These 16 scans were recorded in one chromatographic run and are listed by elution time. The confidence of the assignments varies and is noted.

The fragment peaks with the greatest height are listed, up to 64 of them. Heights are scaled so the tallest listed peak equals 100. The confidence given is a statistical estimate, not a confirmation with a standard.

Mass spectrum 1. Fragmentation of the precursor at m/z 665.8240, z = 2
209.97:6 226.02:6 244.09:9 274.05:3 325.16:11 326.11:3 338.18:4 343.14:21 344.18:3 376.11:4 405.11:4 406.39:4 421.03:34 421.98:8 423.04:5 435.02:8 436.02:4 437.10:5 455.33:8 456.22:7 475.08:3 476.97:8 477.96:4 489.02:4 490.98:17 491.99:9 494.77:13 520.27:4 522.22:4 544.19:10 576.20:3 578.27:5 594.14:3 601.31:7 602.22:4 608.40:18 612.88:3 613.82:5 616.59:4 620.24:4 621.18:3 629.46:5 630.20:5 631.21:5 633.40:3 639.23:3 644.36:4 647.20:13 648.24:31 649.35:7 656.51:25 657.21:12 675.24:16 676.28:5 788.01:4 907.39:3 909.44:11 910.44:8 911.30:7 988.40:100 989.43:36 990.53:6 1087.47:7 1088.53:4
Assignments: b2-H2O at 226.02; b2 at 244.09; b3-H2O at 325.16; y6(2+) at 338.18; b3 at 343.14; y9(2+) at 494.77; y10(2+) at 544.19; y5-NH3 at 601.31; y5-NH3 13C at 602.22; y11(2+) at 608.40; b6-NH3 at 639.23; y6 at 675.24; y6 13C at 676.28; y9 at 988.40; y9 13C at 989.43; y10 at 1087.47; y10 13C at 1088.53
Top candidate: DKVPTDGSPMQR
Match confidence: 90%
Share of listed intensity explained: 45%
Bond coverage: 4 of 11
Precursor neutral mass: 1329.633 Da

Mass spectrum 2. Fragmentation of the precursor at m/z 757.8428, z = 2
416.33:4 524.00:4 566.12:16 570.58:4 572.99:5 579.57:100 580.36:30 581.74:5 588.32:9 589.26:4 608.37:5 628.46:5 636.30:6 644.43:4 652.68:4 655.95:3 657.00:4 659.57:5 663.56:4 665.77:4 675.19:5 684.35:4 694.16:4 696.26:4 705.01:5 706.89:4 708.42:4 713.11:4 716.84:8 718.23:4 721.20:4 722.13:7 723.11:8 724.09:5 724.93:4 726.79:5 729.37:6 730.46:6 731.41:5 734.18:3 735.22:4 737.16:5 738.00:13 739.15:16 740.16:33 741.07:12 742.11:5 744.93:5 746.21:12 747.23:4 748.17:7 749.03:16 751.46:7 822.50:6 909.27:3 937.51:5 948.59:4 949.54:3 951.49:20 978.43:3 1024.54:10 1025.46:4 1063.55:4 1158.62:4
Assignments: y4 at 416.33; y6 at 588.32; y6 13C at 589.26; b6-H2O at 675.19; b7-H2O at 746.21; p-H2O(2+) at 749.03; y7 at 751.46; y8 at 822.50; b8-H2O at 909.27; y9 at 937.51; y10 at 1024.54; y10 13C at 1025.46
Top candidate: ENSC[Carbamidomethyl]SDAYTAGLVK
Match confidence: 90%
Share of listed intensity explained: 16%
Bond coverage: 6 of 13
Precursor neutral mass: 1513.671 Da

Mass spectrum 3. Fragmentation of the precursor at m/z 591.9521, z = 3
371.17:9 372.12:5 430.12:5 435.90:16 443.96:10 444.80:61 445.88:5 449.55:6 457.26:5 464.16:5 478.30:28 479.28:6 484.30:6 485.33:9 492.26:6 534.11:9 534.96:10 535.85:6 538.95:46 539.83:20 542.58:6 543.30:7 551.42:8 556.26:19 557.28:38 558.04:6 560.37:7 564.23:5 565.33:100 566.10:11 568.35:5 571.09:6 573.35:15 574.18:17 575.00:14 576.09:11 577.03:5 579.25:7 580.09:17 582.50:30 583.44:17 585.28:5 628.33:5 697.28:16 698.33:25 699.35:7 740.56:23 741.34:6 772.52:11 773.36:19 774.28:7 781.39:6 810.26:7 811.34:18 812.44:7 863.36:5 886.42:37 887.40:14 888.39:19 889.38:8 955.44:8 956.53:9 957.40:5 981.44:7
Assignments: b8(2+) at 443.96; y8(2+) at 444.80; b12(2+) at 628.33; y14-H2O(2+) at 772.52; b7 at 773.36; y14(2+) at 781.39; b8 at 886.42; b8 13C at 887.40; y8 at 888.39; y8 13C at 889.38
Top candidate: IVC[Carbamidomethyl]VDDALPSQGSEQR
Match confidence: 90%
Share of listed intensity explained: 21%
Bond coverage: 4 of 15
Precursor neutral mass: 1772.834 Da

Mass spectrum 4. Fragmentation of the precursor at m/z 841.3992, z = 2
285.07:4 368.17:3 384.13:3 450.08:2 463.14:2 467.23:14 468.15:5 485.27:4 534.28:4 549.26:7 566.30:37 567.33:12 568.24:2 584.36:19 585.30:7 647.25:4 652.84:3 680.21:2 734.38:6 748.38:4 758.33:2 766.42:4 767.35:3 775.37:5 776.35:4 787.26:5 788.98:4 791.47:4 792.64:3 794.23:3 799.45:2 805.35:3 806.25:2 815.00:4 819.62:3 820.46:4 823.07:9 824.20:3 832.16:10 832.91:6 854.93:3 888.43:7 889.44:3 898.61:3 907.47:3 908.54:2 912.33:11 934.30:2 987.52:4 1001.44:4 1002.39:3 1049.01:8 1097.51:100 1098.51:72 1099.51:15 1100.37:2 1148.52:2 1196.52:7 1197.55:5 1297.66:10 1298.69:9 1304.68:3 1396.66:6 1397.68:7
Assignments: y4 at 463.14; y5 at 534.28; b5 at 566.30; b5 13C at 567.33; y6 at 647.25; y7-NH3 at 758.33; y7 at 775.37; b7 at 794.23; p-H2O(2+) at 832.16; y8 at 888.43; b8 at 907.47; y9 at 987.52; b10 at 1148.52
Top candidate: FSSDEEVIQLANDSK
Match confidence: 99%
Share of listed intensity explained: 18%
Bond coverage: 7 of 14
Precursor neutral mass: 1680.784 Da

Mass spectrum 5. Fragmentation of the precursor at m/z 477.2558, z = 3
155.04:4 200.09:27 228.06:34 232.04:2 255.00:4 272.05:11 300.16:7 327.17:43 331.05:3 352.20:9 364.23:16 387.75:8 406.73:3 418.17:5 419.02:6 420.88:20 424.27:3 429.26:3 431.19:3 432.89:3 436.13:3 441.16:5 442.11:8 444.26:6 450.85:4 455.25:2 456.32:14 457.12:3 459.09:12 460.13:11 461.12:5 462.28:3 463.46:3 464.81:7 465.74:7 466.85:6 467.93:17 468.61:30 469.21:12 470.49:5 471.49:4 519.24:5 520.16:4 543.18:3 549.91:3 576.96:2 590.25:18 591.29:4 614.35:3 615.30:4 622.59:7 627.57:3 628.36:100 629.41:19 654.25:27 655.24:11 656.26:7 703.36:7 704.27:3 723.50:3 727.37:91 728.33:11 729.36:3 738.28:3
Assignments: y6(2+) at 352.20; b8(2+) at 364.23; b9(2+) at 420.88; b10(2+) at 456.32; y4 at 519.24; b6 at 543.18; y5 at 590.25; y5 13C at 591.29; y6 at 703.36; y6 13C at 704.27; b8 at 727.37; b8 13C at 728.33
Top candidate: TAAEGLLAIAQDEK
Match confidence: 90%
Share of listed intensity explained: 28%
Bond coverage: 4 of 13
Precursor neutral mass: 1428.746 Da

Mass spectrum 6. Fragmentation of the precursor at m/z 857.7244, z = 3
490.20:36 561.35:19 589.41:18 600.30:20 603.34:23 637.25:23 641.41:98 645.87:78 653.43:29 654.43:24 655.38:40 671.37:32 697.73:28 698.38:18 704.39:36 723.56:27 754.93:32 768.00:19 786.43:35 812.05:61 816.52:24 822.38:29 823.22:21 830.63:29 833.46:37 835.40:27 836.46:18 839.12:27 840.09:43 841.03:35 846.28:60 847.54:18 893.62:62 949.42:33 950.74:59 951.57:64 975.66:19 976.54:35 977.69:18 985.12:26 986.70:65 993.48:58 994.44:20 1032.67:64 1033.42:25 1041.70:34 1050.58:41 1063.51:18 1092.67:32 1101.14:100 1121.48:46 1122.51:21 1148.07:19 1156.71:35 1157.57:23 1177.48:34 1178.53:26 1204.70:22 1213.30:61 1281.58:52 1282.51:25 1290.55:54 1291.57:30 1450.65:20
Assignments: y4 at 490.20; y9(2+) at 561.35; b11(2+) at 589.41; b6 at 600.30; y5 at 603.34; y10(2+) at 641.41; b12(2+) at 645.87; b7-H2O at 653.43; b7 at 671.37; y11(2+) at 697.73; y6 at 704.39; y12(2+) at 754.93; b8 at 786.43; y13(2+) at 812.05; y7 at 833.46; y14(2+) at 893.62; b9 at 949.42; y15(2+) at 950.74; b17(2+) at 985.12; y16(2+) at 986.70; y8 at 993.48; y8 13C at 994.44; b18-H2O(2+) at 1032.67; b18(2+) at 1041.70; y17(2+) at 1050.58; b10 at 1063.51; y18(2+) at 1101.14; y9 at 1121.48; y9 13C at 1122.51; b20(2+) at 1156.71; b11 at 1177.48; b11 13C at 1178.53; b21(2+) at 1213.30; y10 at 1281.58; y10 13C at 1282.51; b12 at 1290.55; b12 13C at 1291.57; b13 at 1450.65
Top candidate: SGLLTQADYNNLC[Carbamidomethyl]QC[Carbamidomethyl]ETLDDIK
Match confidence: 99%
Share of listed intensity explained: 68%
Bond coverage: 17 of 21
Precursor neutral mass: 2570.151 Da

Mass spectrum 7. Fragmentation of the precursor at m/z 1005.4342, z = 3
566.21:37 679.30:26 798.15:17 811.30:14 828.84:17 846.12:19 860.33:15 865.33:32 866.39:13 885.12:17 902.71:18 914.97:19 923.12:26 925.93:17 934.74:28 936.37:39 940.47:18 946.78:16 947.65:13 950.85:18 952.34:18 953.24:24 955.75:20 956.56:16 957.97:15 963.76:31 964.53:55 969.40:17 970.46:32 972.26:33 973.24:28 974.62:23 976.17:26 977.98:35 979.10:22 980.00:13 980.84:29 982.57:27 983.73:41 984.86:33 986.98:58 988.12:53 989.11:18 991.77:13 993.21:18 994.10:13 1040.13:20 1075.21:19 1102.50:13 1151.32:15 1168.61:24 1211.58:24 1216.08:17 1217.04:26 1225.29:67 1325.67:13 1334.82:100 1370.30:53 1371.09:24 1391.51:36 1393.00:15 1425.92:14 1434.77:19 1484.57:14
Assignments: y5 at 566.21; y6 at 679.30; y21(3+) at 828.84; b15(2+) at 846.12; y14(2+) at 860.33; y7 at 865.33; y7 13C at 866.39; b16(2+) at 902.71; y8 at 936.37; b17(2+) at 982.57; b18(2+) at 1040.13; b20(2+) at 1168.61; y10 at 1211.58; b21-H2O(2+) at 1216.08; b21(2+) at 1225.29; y23(2+) at 1334.82; y24(2+) at 1370.30; b24(2+) at 1391.51; b25(2+) at 1434.77; y12 at 1484.57
Top candidate: FQAPSEGNHNLTSFC[Carbamidomethyl]LC[Carbamidomethyl]DAWIGC[Carbamidomethyl]DSK
Match confidence: 99%
Share of listed intensity explained: 38%
Bond coverage: 14 of 25
Precursor neutral mass: 3013.281 Da

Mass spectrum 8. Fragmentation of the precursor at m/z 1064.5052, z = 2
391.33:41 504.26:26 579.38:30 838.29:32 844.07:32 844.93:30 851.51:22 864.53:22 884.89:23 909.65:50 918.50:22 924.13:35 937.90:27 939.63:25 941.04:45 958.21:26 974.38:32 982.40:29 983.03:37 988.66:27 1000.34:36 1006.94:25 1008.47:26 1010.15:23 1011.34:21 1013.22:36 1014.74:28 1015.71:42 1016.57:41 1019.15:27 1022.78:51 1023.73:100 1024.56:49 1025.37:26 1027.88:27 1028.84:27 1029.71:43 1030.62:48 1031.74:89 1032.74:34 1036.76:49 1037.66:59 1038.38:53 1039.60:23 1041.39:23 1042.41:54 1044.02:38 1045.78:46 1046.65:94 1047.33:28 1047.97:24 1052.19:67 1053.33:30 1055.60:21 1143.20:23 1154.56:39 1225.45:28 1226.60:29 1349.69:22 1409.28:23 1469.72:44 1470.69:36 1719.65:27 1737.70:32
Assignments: y3 at 391.33; y4 at 504.26; y7 at 851.51; b10 at 974.38; p-H2O(2+) at 1055.60; y10 at 1154.56; y11 at 1225.45; y13 at 1469.72; y13 13C at 1470.69; b17-H2O at 1719.65; b17 at 1737.70
Top candidate: GLSTSNVDEATSDAEFLPFK
Match confidence: 90%
Share of listed intensity explained: 15%
Bond coverage: 6 of 19
Precursor neutral mass: 2126.996 Da

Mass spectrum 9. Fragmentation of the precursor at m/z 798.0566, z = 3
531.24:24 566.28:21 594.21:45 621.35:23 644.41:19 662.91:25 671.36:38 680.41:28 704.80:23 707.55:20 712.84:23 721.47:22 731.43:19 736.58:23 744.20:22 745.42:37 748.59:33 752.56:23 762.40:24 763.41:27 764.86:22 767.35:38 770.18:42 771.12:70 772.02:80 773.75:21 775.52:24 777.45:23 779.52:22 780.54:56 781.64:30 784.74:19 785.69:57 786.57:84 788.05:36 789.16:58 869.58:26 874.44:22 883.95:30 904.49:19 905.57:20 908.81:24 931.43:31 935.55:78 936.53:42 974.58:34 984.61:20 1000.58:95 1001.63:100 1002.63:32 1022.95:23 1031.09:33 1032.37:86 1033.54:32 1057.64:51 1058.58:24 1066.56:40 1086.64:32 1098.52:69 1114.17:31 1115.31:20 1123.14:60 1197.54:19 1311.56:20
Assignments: y5 at 531.24; y10(2+) at 566.28; y6 at 644.41; b13(2+) at 744.20; y13(2+) at 745.42; y20(3+) at 748.59; y7 at 775.52; b7 at 788.05; b15(2+) at 874.44; y8 at 904.49; b17(2+) at 974.58; b18(2+) or b9 at 1031.09; y9 at 1032.37; y9 13C at 1033.54; b19(2+) at 1066.56
Top candidate: FDAHSETNEQTVQEMLSLAIK at M+1
Match confidence: 90%
Share of listed intensity explained: 21%
Bond coverage: 11 of 20
Precursor neutral mass: 2391.148 Da (M+1 peak)

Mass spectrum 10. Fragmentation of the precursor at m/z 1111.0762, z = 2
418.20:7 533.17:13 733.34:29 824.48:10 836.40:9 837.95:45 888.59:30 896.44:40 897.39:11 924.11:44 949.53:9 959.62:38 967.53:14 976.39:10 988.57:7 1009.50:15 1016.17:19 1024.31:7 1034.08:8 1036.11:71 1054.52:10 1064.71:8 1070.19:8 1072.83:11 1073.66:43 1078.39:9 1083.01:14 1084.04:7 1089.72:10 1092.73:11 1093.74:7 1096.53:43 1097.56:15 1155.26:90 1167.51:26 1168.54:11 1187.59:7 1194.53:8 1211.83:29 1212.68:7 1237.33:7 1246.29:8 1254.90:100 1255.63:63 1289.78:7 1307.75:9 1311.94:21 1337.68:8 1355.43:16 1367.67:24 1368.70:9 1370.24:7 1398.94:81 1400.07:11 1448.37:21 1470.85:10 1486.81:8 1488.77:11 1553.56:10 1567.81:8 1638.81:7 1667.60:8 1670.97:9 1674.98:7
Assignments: y4 at 418.20; y5 at 533.17; y7 at 733.34; b11-H2O at 836.40; y8 at 896.44; y8 13C at 897.39; b12-H2O at 949.53; b12 at 967.53; y9 at 1009.50; b13 at 1054.52; y10 at 1096.53; y10 13C at 1097.56; y11 at 1167.51; y11 13C at 1168.54; b15 at 1212.68; b16-H2O at 1307.75; y13 at 1367.67; y13 13C at 1368.70; b17-H2O at 1470.85; b17 at 1488.77; y15 at 1567.81; y16 at 1638.81; b19-H2O at 1670.97
Top candidate: AAAGLGAAASLLSASLYTVDGGER
Match confidence: 99%
Share of listed intensity explained: 27%
Bond coverage: 11 of 23
Precursor neutral mass: 2220.138 Da

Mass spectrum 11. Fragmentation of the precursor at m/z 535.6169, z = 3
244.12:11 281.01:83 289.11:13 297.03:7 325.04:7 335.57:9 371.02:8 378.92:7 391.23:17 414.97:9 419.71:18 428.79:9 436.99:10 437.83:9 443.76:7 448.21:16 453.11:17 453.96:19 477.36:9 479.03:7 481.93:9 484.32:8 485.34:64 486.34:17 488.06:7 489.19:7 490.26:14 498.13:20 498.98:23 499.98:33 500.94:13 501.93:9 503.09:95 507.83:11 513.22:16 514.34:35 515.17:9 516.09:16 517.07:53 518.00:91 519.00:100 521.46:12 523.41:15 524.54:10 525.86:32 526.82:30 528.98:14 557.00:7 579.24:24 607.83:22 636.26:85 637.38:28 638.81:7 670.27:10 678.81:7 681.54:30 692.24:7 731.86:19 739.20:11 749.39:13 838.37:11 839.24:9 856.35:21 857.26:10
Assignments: y2 at 244.12; b4 at 371.02; y3 at 391.23; b9-H2O(2+) at 419.71; b9(2+) at 428.79; y4 at 448.21; b10(2+) at 485.34; y5 at 579.24; b13(2+) at 607.83; y6 at 636.26; y6 13C at 637.38; b7 at 670.27; b14(2+) at 681.54; y14(2+) at 731.86; y7 at 749.39; b9-H2O at 838.37; b9 at 856.35; b9 13C at 857.26
Top candidate: AADLDIASVLGMGFPK
Match confidence: 90%
Share of listed intensity explained: 30%
Bond coverage: 9 of 15
Precursor neutral mass: 1603.829 Da

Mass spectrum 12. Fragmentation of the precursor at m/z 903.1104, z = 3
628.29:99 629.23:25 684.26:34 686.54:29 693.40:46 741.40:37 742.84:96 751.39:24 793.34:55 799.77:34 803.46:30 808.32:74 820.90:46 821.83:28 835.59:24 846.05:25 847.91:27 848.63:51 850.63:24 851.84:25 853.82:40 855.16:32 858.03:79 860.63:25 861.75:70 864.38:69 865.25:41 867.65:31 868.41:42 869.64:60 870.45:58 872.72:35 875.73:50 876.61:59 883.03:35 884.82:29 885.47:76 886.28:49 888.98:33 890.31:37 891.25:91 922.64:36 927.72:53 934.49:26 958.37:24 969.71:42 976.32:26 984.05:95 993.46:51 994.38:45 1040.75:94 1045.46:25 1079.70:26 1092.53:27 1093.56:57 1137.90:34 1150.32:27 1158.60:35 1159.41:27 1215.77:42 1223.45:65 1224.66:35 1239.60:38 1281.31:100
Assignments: b13(2+) at 693.40; b14(2+) at 742.84; y7 at 793.34; b15(2+) at 808.32; b16(2+) at 858.03; y8 at 864.38; y8 13C at 865.25; b17(2+) at 922.64; b18(2+) at 958.37; y9-NH3 at 976.32; y9 at 993.46; b10 at 1045.46; y10 at 1092.53; b11 at 1158.60; b11 13C at 1159.41; y11 at 1223.45; b24(2+) at 1281.31
Top candidate: VQTDESTGNILNLVMVEADEGTMLK
Match confidence: 90%
Share of listed intensity explained: 30%
Bond coverage: 9 of 24
Precursor neutral mass: 2706.309 Da

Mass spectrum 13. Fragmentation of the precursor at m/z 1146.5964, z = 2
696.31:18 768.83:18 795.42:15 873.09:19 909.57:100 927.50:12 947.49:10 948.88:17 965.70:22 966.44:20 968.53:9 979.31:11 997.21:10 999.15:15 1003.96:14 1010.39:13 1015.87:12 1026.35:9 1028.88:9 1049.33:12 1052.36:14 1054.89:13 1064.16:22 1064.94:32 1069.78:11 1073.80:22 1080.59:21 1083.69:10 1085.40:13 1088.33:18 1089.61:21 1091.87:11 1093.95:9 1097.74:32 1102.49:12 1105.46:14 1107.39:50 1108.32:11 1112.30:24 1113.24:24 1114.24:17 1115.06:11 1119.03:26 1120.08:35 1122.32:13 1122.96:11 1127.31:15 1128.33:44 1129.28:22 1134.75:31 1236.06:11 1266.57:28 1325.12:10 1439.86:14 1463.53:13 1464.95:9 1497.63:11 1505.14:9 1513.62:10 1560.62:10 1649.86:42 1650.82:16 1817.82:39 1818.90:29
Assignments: y6 at 696.31; y7 at 795.42; y18(2+) at 909.57; a9 at 927.50; b10 at 1026.35; y10 at 1080.59; y12 at 1266.57; b15 at 1497.63; y16 at 1649.86; y16 13C at 1650.82; y18 at 1817.82; y18 13C at 1818.90
Top candidate: VFDLPAPNTASVATLVESFGTR
Match confidence: 90%
Share of listed intensity explained: 28%
Bond coverage: 6 of 21
Precursor neutral mass: 2291.178 Da

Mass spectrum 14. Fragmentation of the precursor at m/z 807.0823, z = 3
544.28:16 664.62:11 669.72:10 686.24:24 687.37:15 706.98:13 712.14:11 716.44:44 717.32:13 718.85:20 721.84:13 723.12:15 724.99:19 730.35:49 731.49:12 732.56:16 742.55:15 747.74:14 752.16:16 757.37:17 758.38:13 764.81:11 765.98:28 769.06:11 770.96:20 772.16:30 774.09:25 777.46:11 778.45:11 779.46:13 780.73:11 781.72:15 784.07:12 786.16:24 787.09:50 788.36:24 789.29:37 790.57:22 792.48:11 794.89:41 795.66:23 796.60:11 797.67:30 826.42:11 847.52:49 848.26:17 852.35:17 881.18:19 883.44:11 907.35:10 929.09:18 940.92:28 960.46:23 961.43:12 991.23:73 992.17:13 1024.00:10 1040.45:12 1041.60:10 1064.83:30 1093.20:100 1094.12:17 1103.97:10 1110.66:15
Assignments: y5 at 544.28; y7 at 716.44; y7 13C at 717.32; b14(2+) at 730.35; b15(2+) at 787.09; y8 or y16(2+) at 847.52; b17(2+) at 881.18; y9 at 960.46; y9 13C at 961.43; y19(2+) at 991.23; y20(2+) at 1064.83; y21(2+) at 1093.20; b11 at 1110.66
Top candidate: AYGFTDAGDLVHVLLMGDVANLK
Match confidence: 99%
Share of listed intensity explained: 36%
Bond coverage: 9 of 22
Precursor neutral mass: 2418.225 Da

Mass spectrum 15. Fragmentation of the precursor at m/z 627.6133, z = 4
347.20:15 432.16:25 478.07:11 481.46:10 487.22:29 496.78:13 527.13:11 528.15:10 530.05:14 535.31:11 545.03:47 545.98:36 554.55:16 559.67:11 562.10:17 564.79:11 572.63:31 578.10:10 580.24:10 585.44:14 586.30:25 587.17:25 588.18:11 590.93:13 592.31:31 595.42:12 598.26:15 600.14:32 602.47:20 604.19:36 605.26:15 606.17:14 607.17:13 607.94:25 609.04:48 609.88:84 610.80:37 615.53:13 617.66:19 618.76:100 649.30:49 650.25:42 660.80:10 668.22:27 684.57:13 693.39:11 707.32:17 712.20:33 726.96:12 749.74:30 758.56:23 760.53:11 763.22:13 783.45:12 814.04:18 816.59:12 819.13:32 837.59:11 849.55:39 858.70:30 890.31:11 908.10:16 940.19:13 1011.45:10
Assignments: b6(2+) at 347.20; b8(2+) at 432.16; y4 at 487.22; b9(2+) at 496.78; b5 or y11(2+) at 580.24; y5 at 600.14; b6 at 693.39; y14(2+) or y7 at 758.56; b14(2+) at 783.45; b15(2+) at 819.13; y16(2+) at 858.70; y17(2+) at 908.10
Top candidate: QKPLLIVAEDLESEALGTLILNK
Match confidence: 50%
Not ruled out: QKPLLIVAEDLESEALGTLIINK (prob. 50%)
The sequence fits with Ile and with Leu.
Precursor neutral mass: 2506.424 Da

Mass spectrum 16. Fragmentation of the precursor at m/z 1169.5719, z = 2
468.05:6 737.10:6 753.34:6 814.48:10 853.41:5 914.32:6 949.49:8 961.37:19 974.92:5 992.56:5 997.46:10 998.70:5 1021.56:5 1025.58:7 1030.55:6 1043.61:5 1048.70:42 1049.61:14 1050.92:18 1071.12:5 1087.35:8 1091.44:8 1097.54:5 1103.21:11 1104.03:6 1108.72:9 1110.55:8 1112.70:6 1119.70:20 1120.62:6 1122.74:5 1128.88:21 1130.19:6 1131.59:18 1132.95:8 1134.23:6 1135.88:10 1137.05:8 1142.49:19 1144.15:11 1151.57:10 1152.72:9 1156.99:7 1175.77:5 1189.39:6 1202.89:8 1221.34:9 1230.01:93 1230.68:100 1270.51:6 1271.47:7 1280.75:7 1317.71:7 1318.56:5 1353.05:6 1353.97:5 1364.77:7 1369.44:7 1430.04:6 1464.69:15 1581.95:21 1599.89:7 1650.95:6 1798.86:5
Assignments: y8 at 814.48; y9 at 961.37; b10 at 1021.56; y11 at 1131.59; b11-H2O at 1189.39; y12 at 1317.71; y12 13C at 1318.56; y13 at 1464.69; y15 at 1650.95
Top candidate: LMADADAGEFWGLFGGFAPLPR
Match confidence: 90%
Share of listed intensity explained: 12%
Bond coverage: 6 of 21
Precursor neutral mass: 2337.129 Da

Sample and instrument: The peptides come from proteins digested with trypsin. Fragmentation | CID. MS2 resolution: low (0.5 m/z tolerance).